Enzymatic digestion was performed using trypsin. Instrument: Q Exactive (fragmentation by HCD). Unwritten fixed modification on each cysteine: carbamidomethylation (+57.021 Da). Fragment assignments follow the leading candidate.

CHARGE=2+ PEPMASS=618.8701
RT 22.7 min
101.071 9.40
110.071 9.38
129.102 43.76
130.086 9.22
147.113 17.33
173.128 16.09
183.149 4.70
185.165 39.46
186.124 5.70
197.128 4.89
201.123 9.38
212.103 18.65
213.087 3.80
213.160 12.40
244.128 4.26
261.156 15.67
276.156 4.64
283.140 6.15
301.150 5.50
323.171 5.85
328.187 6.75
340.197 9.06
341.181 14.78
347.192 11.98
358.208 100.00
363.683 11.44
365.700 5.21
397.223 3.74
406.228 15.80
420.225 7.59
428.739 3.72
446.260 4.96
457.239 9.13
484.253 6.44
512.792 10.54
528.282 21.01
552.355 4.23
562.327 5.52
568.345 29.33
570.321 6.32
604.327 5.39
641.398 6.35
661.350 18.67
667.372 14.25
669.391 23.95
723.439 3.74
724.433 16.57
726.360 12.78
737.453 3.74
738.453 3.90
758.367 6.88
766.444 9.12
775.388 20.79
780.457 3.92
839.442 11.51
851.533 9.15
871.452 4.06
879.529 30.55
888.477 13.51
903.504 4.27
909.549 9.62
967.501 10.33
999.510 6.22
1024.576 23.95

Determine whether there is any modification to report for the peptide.
No, none to report.

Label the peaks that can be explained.
y1-H2O: 129.102
y1-NH3: 130.086
y1: 147.113
a2: 185.165
internal-GK: 186.124
internal-VP: 197.128
internal-PN: 212.103
b2: 213.160
y2-NH3: 244.128
y2: 261.156
internal-DGK: 301.150
b3: 328.187
y3-H2O: 340.197
y3-NH3: 341.181
y3: 358.208
y10^2: 512.792
y11^2: 562.327
y5: 568.345
b6: 570.321
a7: 641.398
b7: 669.391
y7: 724.433
a8: 738.453
b8: 766.444
a9: 851.533
b9: 879.529
y9: 909.549
y10: 1024.576

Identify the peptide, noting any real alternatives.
{"LVDGKGVPIPNK": "99%"}
Probably mixed in: KAHIM(+15.99)EIQLNGGTVAEK/3 at m/z 619.00, with y2 276.156, y3 347.192, y4 446.260, y6 604.327, y7 661.350, b6 726.360, y8 775.388, b7 839.442, y9 888.477, b8 967.501